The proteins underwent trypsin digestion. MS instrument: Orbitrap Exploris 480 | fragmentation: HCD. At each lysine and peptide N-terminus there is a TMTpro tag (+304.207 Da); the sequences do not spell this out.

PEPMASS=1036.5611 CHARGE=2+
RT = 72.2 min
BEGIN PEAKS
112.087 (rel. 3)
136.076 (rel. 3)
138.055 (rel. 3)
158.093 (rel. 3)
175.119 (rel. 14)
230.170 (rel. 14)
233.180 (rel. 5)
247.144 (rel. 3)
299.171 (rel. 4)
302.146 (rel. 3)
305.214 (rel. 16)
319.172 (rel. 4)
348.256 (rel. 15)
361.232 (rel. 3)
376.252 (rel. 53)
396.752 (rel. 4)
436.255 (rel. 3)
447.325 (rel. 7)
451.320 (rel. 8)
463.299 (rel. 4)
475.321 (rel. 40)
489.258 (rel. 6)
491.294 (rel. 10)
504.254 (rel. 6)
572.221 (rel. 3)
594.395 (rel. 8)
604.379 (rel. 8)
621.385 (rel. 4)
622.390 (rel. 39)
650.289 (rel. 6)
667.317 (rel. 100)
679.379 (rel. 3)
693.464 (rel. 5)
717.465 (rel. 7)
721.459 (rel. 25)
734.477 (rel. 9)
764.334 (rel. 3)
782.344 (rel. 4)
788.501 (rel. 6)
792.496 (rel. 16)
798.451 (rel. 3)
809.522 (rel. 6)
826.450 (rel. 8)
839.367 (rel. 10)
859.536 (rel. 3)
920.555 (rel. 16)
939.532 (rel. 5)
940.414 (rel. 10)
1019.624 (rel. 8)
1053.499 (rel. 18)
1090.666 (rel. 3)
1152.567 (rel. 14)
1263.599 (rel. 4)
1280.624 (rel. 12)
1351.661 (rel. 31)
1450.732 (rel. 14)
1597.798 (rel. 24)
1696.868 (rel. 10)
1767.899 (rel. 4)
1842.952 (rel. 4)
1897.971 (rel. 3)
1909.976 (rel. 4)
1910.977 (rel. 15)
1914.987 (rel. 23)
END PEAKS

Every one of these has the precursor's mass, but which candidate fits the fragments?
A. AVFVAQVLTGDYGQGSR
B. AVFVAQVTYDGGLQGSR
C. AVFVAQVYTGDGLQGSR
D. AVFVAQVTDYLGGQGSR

A
Count of matched b and y ions: 21 for A, 17 for B, 17 for C and 18 for D.

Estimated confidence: secure
Marked peaks: 112.087 is imm R-NH3; 136.076 is imm Y; 158.093 is y1-NH3; 175.119 is y1; 247.144 is VF internal; 299.171 is VAQ internal; 302.146 is y3-NH3; 305.214 is intact tag; 319.172 is y3; 348.256 is a1; 376.252 is b1; 447.325 is a2; 475.321 is b2; 504.254 is y5; 594.395 is a3; 604.379 is b3-H2O; 622.390 is b3; 650.289 is y6-NH3; 667.317 is y6; 693.464 is a4; 721.459 is b4; 764.334 is y7-H2O; 782.344 is y7; 792.496 is b5; 839.367 is y8; 920.555 is b6; 940.414 is y9; 1019.624 is b7; 1053.499 is y10; 1152.567 is y11; 1263.599 is y12-NH3; 1280.624 is y12; 1351.661 is y13; 1450.732 is y14; 1597.798 is y15; 1696.868 is y16